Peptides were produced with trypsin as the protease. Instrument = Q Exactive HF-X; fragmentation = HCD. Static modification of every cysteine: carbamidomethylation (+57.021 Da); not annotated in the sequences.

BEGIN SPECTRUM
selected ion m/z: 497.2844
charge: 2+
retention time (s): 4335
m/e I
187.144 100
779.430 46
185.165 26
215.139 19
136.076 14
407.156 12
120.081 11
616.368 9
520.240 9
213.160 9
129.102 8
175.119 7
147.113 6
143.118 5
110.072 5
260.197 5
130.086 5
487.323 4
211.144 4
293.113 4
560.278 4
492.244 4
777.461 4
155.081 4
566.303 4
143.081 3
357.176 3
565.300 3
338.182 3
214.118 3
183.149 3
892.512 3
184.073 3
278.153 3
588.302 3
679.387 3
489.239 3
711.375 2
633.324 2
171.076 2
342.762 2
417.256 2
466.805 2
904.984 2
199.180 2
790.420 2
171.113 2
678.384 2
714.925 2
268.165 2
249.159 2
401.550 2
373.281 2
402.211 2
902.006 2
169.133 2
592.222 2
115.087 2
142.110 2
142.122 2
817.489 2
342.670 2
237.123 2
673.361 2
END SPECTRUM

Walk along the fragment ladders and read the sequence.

The neutral mass of the precursor (m/z 497.2844, 2+) is 992.554 Da.

Reading the y ions from the C-terminus, with water plus a proton (19.018) as the start:
y1 147.113: +128.095 = K
y2 260.197: +113.084 = L/I
y3 373.281: +113.084 = L/I
y4 487.323: +114.042 = N
y5 616.368: +129.045 = E
y6 779.430: +163.062 = Y
y7 892.512: +113.082 = L/I
Interval from the last y ion to the full peptide (MH+): 101.05 = T

For the matched peptide, TLYENLLK, the calculated mass is 992.554 Da. Telling L from I takes more than these masses.

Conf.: near certain
Ion assignments: 129.102 is y1-H2O, 130.086 is y1-NH3, 136.076 is imm(Y), 147.113 is y1, 187.144 is a2, 215.139 is b2, 260.197 is y2, 293.113 is internal YE, 357.176 is internal ENL, 373.281 is y3, 407.156 is internal YEN, 487.323 is y4, 489.239 is b4-H2O, 520.240 is internal LYEN, 616.368 is y5, 779.430 is y6, 892.512 is y7